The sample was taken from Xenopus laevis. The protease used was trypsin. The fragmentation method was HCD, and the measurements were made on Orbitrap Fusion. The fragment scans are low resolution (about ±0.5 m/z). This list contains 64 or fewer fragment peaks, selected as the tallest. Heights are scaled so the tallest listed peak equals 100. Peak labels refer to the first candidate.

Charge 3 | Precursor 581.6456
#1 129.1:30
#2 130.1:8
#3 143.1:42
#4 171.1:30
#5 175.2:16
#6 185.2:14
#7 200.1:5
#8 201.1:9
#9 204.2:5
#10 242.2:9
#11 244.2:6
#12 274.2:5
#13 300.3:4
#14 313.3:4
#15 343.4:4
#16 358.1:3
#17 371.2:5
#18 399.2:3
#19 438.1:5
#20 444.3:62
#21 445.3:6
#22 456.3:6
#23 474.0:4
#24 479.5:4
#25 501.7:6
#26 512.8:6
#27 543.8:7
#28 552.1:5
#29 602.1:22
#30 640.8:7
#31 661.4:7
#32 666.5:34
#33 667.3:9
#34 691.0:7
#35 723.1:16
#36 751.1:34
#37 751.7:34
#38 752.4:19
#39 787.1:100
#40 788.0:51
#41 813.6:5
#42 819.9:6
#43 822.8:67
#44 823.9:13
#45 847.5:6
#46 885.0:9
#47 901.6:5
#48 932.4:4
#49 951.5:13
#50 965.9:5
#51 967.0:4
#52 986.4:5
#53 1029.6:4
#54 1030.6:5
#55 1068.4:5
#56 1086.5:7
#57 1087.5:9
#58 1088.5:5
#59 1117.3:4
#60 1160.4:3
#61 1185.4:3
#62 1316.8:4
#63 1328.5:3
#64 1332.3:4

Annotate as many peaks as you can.
787.1 y13^2+, 822.8 y14^2+, 444.3 y6^2+, 143.1 a2, 751.1 y12^2+, 666.5 y10^2+, 171.1 b2, 602.1 y9^2+, 175.2 y1, 723.1 y11^2+, 242.2 b3, 371.2 b8^2+, 274.2 y2

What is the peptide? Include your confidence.
VAAGIEVTDYRFFVR
Confidence in the match: secure

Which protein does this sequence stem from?
acetyl-CoA carboxylase (LOC108715603, A0A1L8HZX3), residues 1497 to 1511.